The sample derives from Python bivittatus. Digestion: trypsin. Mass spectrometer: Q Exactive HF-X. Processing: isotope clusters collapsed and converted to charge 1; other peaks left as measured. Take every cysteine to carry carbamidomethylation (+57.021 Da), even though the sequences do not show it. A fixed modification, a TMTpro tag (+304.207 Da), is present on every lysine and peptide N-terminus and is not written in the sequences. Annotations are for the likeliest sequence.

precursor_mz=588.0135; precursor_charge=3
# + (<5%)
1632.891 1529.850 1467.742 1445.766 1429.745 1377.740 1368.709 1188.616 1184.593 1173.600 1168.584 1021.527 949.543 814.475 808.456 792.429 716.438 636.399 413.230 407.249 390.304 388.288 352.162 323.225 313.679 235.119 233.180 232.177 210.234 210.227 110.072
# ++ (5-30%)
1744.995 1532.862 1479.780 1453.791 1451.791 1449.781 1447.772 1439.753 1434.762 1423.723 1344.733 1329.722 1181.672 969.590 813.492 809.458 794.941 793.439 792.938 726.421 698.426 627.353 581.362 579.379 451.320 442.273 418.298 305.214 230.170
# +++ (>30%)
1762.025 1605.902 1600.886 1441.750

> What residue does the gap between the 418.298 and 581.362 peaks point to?
Between the peaks lies a gap of 163.064, matching tyrosine (Y), for which the residue mass is 163.063.

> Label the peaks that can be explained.
* 110.072 = imm H
* 305.214 = whole tag
* 390.304 = a1
* 407.249 = y4 2+
* 418.298 = b1
* 451.320 = y1
* 579.379 = y2
* 581.362 = b2
* 698.426 = y3-H2O
* 716.438 = y3
* 793.439 = b4
* 813.492 = y4
* 949.543 = b5
* 969.590 = y5
* 1181.672 = y7
* 1344.733 = y8
* 1762.025 = parent

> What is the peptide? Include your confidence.
LYPDRPHQK
ID confidence: 99%
Next best: none close

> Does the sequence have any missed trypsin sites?
Missed sites: 0.